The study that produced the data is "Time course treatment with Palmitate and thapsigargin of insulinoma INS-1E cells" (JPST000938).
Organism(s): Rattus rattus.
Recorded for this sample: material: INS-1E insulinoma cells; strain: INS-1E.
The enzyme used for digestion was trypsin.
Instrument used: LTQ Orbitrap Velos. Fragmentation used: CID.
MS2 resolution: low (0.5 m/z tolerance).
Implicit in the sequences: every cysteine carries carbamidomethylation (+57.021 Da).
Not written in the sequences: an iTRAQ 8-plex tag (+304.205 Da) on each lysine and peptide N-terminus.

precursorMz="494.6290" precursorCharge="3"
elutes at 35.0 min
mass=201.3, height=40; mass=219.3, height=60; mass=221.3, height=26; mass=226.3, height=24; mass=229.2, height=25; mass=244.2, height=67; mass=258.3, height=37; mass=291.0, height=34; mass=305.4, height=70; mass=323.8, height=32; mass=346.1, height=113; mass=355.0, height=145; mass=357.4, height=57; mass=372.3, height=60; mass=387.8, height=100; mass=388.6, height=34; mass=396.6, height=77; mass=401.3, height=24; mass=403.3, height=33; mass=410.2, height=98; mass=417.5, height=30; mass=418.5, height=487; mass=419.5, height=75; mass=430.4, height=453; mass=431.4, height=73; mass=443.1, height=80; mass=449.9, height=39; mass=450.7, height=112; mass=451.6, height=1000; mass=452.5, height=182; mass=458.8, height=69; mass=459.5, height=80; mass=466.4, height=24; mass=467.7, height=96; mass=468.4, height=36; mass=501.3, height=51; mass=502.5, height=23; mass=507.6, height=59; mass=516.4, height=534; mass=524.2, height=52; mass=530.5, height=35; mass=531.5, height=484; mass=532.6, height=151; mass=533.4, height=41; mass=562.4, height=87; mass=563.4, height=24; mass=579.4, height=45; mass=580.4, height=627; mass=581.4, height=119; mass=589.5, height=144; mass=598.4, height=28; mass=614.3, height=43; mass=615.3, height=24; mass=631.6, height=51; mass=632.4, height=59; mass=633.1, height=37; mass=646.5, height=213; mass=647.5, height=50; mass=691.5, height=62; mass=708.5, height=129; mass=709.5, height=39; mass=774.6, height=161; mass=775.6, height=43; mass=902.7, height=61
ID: LLDQQEK (prob. 99%)
Modifications: only the fixed ones | Calculated monoisotopic mass: 1480.8711 Da | Explained intensity: 61% | Bonds covered: 5 of 6 | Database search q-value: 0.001 | Neutral mass: 1480.865 Da
Annotated peaks: y3++ 355.0, b4++ 387.8, b1+ or y4++ 418.5, b5-H2O++ 443.1, y1+ or b5++ 451.6, b6++ 516.4, b2+ 531.5, b2+ isotope 532.6, y2-H2O+ 562.4, y2+ 580.4, y2+ isotope 581.4, b3+ 646.5, b3+ isotope 647.5, y3-NH3+ 691.5, y3+ 708.5, y3+ isotope 709.5, b4+ 774.6, b4+ isotope 775.6, b5+ 902.7